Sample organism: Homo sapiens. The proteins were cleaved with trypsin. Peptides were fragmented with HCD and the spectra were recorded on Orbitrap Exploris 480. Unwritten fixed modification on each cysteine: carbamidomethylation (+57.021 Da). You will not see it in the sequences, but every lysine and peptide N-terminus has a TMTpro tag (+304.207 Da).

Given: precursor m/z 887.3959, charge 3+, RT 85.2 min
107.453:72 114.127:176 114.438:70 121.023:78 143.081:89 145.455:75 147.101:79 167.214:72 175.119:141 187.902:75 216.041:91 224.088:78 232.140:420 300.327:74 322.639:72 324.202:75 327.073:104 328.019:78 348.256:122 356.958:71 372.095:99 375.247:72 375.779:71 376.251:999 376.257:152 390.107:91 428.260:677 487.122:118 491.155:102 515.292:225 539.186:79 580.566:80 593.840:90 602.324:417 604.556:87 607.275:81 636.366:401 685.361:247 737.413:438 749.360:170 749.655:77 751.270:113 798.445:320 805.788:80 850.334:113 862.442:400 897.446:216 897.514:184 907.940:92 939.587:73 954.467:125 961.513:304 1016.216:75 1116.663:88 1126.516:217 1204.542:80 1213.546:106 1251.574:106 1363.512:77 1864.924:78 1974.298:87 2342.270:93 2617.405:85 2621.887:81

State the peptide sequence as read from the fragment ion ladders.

Precursor at m/z 887.3959 and 3+, hence neutral mass 2659.166 Da.

We read the y series from the C-terminus, starting from water plus a proton (19.018):
y1 175.119: +156.101 = R
y2 232.140: +57.021 = G
y4 428.260: +196.120 = possibly P + V (order not shown)
y5 515.292: +87.032 = S
y6 602.324: +87.032 = S
y7 749.360: +147.036 = M(+15.99)
y8 862.442: +113.082 = L/I
y9 961.513: +99.071 = V
y10 1204.542: +243.029 = Y(+79.97)
How far from the last y ion to MH+? 1455.63 = a stretch that the mass alone does not identify

b ions in order from the N-terminus, measured from a proton (1.007):
b1 376.251: +375.244 = A with the terminal +304.21
b3 636.366: +260.115 = possibly L/I + M(+15.99), or P + Y (order not shown)
b4 737.413: +101.047 = T
b5 897.446: +160.033 = C(+57.02)
b6 954.467: +57.021 = G
b8 1126.516: +172.049 = possibly D + G (order not shown)
b9 1213.546: +87.030 = S

b 1213.546 plus y 1204.542 differs from the neutral mass plus two protons by 243.09 = possibly D + Q, or E + N, or G + W (order not shown)

Partial sequence: A{260.115}TCG{172.049}S{243.09}Y[+79.9663]VLM[+15.9949]SS{196.120}GR. L is written for L/I.

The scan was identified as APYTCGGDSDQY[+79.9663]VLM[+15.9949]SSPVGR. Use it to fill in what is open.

- PY: calculated 260.116, observed 260.115
- GD: calculated 172.048, observed 172.049
- DQ: calculated 243.086, observed 243.09
- PV: calculated 196.121, observed 196.120
Whole peptide: calculated 2659.162 Da, measured 2659.166.

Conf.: 0.99
Peak labels:
175.12	y1
216.04	immonium Y(ph)
232.14	y2
348.26	a1
372.10	int QY[+79.9663]
376.25	b1
390.11	int CGGD
428.26	y4
487.12	int DQY[+79.9663]
515.29	y5
602.32	y6
636.37	b3
685.36	y7-CH4SO
737.41	b4
749.36	y7
798.45	y8-CH4SO
862.44	y8
897.45	b5
897.51	y9-CH4SO
954.47	b6
961.51	y9
1126.52	b8
1204.54	y10
1213.55	b9